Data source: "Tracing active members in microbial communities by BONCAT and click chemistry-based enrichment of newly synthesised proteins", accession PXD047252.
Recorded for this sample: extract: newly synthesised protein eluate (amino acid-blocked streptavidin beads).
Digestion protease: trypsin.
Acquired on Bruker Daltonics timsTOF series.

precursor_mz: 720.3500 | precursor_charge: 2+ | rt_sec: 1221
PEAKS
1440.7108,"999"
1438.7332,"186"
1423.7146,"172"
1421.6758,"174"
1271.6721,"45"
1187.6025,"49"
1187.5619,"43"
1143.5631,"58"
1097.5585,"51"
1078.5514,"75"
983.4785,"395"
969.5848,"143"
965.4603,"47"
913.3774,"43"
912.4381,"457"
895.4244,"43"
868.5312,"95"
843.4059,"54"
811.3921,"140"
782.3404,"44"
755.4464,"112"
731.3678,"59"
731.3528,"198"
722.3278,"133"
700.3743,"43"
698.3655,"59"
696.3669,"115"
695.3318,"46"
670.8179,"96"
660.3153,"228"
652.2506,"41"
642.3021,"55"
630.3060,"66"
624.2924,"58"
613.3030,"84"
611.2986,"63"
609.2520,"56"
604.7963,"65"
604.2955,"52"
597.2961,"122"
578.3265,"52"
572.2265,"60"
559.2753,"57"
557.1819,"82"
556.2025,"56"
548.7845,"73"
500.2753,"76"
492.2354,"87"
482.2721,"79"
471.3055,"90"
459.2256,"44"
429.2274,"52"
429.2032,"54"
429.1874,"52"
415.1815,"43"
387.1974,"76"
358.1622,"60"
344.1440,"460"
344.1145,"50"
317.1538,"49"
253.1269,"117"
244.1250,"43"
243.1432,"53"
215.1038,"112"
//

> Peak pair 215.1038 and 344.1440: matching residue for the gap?
A difference of 129.0402 is observed; it matches glutamate (E), residue mass 129.0426.

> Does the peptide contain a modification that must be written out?
No.

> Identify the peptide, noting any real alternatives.
VDEIATDVDKTPH
Est. probability: 99%

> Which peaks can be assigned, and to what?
{"215.1038": "b2", "253.1269": "y2", "344.1440": "b3", "358.1622": "internal DEI", "482.2721": "y4", "492.2354": "y9++", "548.7845": "y10++", "597.2961": "y5", "604.2955": "y11-H2O++", "604.7963": "y11-NH3++", "611.2986": "b6-H2O", "613.3030": "y11++", "670.8179": "y12++", "696.3669": "y6", "811.3921": "y7", "843.4059": "b8", "895.4244": "y8-NH3", "912.4381": "y8", "965.4603": "y9-H2O", "983.4785": "y9", "1078.5514": "y10-H2O", "1187.5619": "b11"}

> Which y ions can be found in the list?
y2, y4, y5, y6, y7, y8, y9, y10, y11 and y12.